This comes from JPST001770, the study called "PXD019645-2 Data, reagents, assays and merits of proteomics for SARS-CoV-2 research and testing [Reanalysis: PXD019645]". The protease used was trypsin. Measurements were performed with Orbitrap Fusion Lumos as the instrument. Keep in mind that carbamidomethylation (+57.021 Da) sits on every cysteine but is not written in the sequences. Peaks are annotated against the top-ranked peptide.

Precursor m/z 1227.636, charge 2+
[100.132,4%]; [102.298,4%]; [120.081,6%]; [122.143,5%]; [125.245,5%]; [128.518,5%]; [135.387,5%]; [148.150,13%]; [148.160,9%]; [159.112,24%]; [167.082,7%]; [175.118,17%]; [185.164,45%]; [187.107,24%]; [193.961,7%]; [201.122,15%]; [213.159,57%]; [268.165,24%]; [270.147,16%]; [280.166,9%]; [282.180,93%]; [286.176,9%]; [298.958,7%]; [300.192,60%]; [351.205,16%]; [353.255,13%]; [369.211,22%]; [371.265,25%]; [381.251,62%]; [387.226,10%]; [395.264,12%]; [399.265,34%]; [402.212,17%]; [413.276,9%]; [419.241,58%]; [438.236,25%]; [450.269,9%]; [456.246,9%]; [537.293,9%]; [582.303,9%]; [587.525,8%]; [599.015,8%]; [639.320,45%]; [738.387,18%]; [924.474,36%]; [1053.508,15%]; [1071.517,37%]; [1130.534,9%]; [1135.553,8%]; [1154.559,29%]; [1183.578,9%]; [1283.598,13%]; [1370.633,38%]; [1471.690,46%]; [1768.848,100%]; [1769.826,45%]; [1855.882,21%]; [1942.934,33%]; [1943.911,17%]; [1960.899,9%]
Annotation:
175.118  y1
419.241  y3
582.303  y4
639.320  y5
738.387  y6
924.474  y7
1053.508  y8
1154.559  y9
1283.598  y10
1370.633  y11
1471.690  y12
1768.848  y15
1855.882  y16
1942.934  y17
213.159  b2
300.192  b3
399.265  b4
402.212  y3-NH3
282.180  b3-H2O
381.251  b4-H2O
185.164  a2
371.265  a4
159.112  internal VS-CO
187.107  internal VS
201.122  internal IS
268.165  internal VSV-H2O
286.176  internal VSV
387.226  internal SVIS
120.081  imm(F)
Possible sequences:
1. IVSVISSPSLTSETEWVGYPFR (confidence 0.99)
Modifications: none | Chemical formula: C113H172N26O35 | Calculated mass: 2453.2478 Da | Explained intensity: 73% | Bonds covered: 17 of 21 | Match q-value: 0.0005